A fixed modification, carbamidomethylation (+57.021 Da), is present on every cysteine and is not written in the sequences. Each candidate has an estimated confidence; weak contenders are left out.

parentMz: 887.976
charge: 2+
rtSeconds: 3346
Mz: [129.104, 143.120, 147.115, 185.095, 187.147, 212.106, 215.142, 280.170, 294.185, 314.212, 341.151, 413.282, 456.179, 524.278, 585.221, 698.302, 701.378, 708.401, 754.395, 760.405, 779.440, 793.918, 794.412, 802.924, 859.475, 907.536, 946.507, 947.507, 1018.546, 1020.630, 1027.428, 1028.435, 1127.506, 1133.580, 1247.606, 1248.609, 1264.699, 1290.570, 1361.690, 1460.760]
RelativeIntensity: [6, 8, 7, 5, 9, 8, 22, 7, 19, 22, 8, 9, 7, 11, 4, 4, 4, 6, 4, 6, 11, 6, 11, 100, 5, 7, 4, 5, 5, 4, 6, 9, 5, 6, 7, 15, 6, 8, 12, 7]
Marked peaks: 147.115 -> y1 +K, 294.185 -> y2 +F, 524.278 -> y4 +TE, 708.401 -> y6 +AI, 779.440 -> y7 +A, 907.536 -> y8 +K, 1020.630 -> y9 +L, 1264.699 -> y11 +DE, 754.395 -> y13^2+ +NE, 802.924 -> y14^2+ +P, 129.104 -> y1-18, 793.918 -> y14-18^2+, 794.412 -> y14-17^2+, 143.120 -> a2, 212.106 -> int(PN), 341.151 -> int(PNE), 456.179 -> int(PNED), 585.221 -> int(PNEDE)
Peptide matches: {"GLPNEDELKAAITEFK": "99%"}
Elemental formula: C79H127N19O27 | Calculated monoisotopic mass: 1773.9149 Da | Intensity explained: 57% | Bonds covered: 10 of 15 | Source protein: ATP synthase subunit alpha (atpA, A0A1D2K0N9) | Precursor neutral mass: 1773.937 Da | Order not shown by the fragments: G1-L2, N4-E5, D6-E7, A11-I12, T13-E14
Probably co-isolated: TLVVIDDASVNAEISAR/2 at m/z 886.98, with 215.142 -> b2, 314.212 -> b3, 413.282 -> b4, 760.405 -> y7, 859.475 -> y8, 946.507 -> y9, 1247.606 -> y12

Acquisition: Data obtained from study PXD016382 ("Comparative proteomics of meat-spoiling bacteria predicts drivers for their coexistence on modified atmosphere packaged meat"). Conditions of this sample: material: bacterial cells; medium: meat simulation medium; time: exponential growth phase. Peptides were produced with trypsin as the protease. The instrument was Q Exactive HF-X, and the fragmentation method was HCD.